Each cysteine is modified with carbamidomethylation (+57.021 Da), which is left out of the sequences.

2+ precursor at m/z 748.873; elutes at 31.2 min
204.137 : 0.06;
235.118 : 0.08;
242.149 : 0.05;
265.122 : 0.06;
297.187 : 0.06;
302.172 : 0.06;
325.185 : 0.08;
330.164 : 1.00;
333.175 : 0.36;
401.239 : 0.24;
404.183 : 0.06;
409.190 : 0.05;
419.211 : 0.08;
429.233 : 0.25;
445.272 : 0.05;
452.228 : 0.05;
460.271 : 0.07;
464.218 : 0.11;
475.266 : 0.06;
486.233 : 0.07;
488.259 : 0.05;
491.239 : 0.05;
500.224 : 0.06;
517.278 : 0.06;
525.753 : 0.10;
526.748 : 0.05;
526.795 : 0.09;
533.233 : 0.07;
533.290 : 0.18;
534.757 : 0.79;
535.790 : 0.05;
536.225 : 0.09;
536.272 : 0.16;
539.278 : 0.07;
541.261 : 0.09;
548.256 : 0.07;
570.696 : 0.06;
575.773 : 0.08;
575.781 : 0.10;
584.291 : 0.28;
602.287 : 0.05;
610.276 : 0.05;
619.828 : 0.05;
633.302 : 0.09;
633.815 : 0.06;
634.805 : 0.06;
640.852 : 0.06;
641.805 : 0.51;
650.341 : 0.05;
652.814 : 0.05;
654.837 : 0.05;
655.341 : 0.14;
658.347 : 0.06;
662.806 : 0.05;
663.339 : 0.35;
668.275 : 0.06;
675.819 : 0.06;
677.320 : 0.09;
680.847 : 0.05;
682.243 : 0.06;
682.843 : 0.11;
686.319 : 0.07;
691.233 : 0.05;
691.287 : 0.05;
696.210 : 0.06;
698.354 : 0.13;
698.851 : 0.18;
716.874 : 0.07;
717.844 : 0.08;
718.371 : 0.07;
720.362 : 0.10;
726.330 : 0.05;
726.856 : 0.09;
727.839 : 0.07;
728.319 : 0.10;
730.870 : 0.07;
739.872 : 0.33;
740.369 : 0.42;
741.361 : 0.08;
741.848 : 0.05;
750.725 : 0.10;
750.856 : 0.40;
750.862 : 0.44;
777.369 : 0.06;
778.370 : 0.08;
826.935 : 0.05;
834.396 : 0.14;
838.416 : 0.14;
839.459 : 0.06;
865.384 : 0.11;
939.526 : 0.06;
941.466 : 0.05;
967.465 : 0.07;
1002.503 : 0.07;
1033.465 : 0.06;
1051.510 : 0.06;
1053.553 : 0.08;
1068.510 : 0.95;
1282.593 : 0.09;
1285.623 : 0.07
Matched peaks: {"204.14": "y2 +GK", "333.18": "y3 +E", "533.29": "y5 +SI", "834.40": "y7 +DW", "486.23": "y8(2+) +H", "1068.51": "y9 +P", "534.76": "y9(2+)", "584.29": "y10(2+) +V", "1282.59": "y11 +D", "641.81": "y11(2+)", "698.35": "y12(2+) +L", "330.16": "b3 +TLD", "429.23": "b4 +V", "663.34": "b6 +PH", "778.37": "b7 +D", "675.82": "b12(2+)", "409.19": "y7-NH3(2+)", "525.75": "y9-H2O(2+)", "575.78": "y10-NH3(2+)", "1033.47": "b9-H2O", "302.17": "a3", "401.24": "a4", "739.87": "precursor-H2O(2+)", "235.12": "internal-PH", "536.23": "internal-PHDW", "698.85": "y12(2+) 13C", "740.37": "precursor-H2O(2+) 13C"}
Likeliest peptide: TLDVPHDWSIEGK
Reliability: confident
Elemental formula: C67H101N17O22
Monoisotopic mass: 1495.7307 Da
Matched intensity: 55%
Bond coverage: 11 of 12
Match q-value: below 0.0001
Order taken from the database: S9-I10

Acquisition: The sample originates from Flavobacterium sp. F52. Sample details: strain: DSM2064 (UW101); material: whole cells; medium: minimal A medium with xyloglucan. Digestion enzyme: trypsin. Measured on Orbitrap Fusion.